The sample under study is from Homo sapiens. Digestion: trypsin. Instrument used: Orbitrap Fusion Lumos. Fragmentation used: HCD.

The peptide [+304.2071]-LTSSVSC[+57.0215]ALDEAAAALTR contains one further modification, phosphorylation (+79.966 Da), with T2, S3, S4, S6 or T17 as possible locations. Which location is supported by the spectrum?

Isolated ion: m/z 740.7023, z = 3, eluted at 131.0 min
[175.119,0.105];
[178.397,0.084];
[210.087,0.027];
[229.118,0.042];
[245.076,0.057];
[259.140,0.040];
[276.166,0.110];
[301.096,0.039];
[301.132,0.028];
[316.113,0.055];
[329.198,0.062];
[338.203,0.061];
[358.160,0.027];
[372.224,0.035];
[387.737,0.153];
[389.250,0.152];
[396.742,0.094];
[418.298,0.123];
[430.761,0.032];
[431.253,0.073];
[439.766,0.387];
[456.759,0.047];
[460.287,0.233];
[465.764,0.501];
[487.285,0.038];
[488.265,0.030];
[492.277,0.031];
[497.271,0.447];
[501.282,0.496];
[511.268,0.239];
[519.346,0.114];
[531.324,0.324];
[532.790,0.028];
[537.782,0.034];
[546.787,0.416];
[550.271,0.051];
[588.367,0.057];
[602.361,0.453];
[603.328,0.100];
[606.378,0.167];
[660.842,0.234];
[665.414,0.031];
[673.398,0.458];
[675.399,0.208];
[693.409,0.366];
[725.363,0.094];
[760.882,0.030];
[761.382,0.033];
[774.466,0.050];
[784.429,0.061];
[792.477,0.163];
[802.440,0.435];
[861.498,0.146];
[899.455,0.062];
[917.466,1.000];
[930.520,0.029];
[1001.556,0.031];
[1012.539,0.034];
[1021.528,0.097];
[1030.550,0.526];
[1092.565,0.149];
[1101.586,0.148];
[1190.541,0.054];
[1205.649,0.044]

S6 carries the modification: [+304.2071]-LTSSVS[+79.9663]C[+57.0215]ALDEAAAALTR. The signal assigned to b4+ at 693.409 and b5+ at 792.477 is compatible with S6 and not with S4. With the modification on S6 there is a fit to b3+ at 606.378, b4+ at 693.409 and b5+ at 792.477; with it on S3 there is not. The ions b3+ at 606.378, b4+ at 693.409 and b5+ at 792.477 fit S6 and not T2.

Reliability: secure
Matched peaks: y1+ (175.119) | y2+ (276.166) | y3+ (389.250) | y4+ (460.287) | y5+ (531.324) | y6+ (602.361) | y7+ (673.398) | y8+ (802.440) | y9+ (917.466) | y10+ (1030.550) | y11+ (1101.586) | b1+ (418.298) | b2+ (519.346) | b3+ (606.378) | b4+ (693.409) | b5+ (792.477) | b8+ (1190.541) | y2-NH3+ (259.140) | y3-NH3+ (372.224) | y8-H2O+ (784.429) | y9-H2O+ (899.455) | y10-H2O+ (1012.539) | b3-H2O+ (588.367) | b4-H2O+ (675.399) | b5-H2O+ (774.466) | b6-H3PO4+ (861.498) | b7-H3PO4+ (1021.528) | b8-H3PO4+ (1092.565) | b9-H3PO4+ (1205.649) | a4+ (665.414) | internal LD (229.118) | internal DE (245.076) | internal DEA (316.113) | internal LDE (358.160)